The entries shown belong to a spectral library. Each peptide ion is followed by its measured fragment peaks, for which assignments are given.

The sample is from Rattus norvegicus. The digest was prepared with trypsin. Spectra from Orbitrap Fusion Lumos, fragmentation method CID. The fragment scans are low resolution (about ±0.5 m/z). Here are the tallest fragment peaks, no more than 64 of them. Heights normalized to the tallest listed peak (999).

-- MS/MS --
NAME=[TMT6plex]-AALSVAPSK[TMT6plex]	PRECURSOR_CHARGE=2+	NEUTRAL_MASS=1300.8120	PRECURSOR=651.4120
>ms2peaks
[230.16:212] | [301.19:116] [b_1] | [344.20:289] [a_2] | [372.24:280] [b_2] |
[376.23:161] [y_1] | [457.20:120] | [463.16:130] [y_2] | [467.51:105] |
[480.18:214] | [485.34:410] [b_3] | [500.64:166] | [515.62:118] |
[529.43:146] | [530.83:136] | [554.50:131] | [558.37:155] |
[560.29:999] [y_3] | [572.32:376] [b_4] | [577.74:237] | [578.78:109] |
[584.55:201] | [601.49:282] | [607.05:104] | [607.98:251] |
[615.71:245] | [618.67:128] | [619.37:142] | [630.12:316] |
[631.40:582] [y_4] | [633.40:139] | [635.68:145] | [636.49:182] |
[637.58:128] | [642.35:235] [p-H2O++] | [643.19:114] | [645.34:415] |
[646.32:134] | [671.51:313] [b_5] | [697.21:118] | [706.64:163] |
[716.76:115] | [718.50:215] | [730.46:245] [y_5] | [742.49:770] [b_6] |
[744.69:133] | [749.44:132] | [790.92:190] | [797.25:156] |
[804.81:987] | [817.47:484] [y_6] | [837.30:425] | [862.09:130] |
[889.56:134] | [897.20:137] | [898.17:786] | [899.03:189] |
[899.81:221] | [930.53:205] [y_7] | [957.61:134] | [1001.58:213] [y_8] |
[1143.78:297] | [1144.73:238] | [1145.74:219] | [1147.69:117]
Confidence: 0.99